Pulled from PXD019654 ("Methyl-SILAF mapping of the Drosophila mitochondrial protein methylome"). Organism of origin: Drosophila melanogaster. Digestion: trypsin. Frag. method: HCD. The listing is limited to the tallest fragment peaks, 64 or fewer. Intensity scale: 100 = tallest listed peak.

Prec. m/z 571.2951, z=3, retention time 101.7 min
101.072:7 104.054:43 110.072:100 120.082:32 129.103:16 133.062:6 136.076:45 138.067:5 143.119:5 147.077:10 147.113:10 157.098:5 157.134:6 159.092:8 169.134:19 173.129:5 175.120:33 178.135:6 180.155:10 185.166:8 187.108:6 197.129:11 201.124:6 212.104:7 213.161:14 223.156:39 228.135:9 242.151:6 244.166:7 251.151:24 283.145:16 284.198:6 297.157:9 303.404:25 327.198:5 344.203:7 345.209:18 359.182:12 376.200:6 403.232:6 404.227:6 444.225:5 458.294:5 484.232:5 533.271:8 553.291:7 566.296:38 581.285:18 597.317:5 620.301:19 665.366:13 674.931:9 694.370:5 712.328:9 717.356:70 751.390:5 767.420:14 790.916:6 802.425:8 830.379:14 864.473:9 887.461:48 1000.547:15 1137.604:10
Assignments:
110.072 imm. H
717.356 y6
887.461 y8
104.054 imm. M
223.156 int HI-28
175.120 y1
120.082 imm. F
251.151 int HI
620.301 y5
581.285 int PAQFH
1000.547 y9
359.182 y6^2
1137.604 y10
297.157 int PAQ
712.328 b6
533.271 y4
101.072 imm. Q
790.916 y14^2
284.198 int IGL
404.227 y3
694.370 int PAQFHI
484.232 int AQFH
444.225 int PAQF
Top hit: MPAQFHIGLPSETQR [99%]
Formula: C75H118N22O22S; Monoisotopic mass: 1710.8512 Da; Bonds covered: 9 of 14; Protein match: GH08677p (nmd, Q9VL02); Protein's organism: Drosophila melanogaster; Measured neutral mass: 1710.863 Da; Order taken from the database: P2-F5, G8-L9, T13-Q14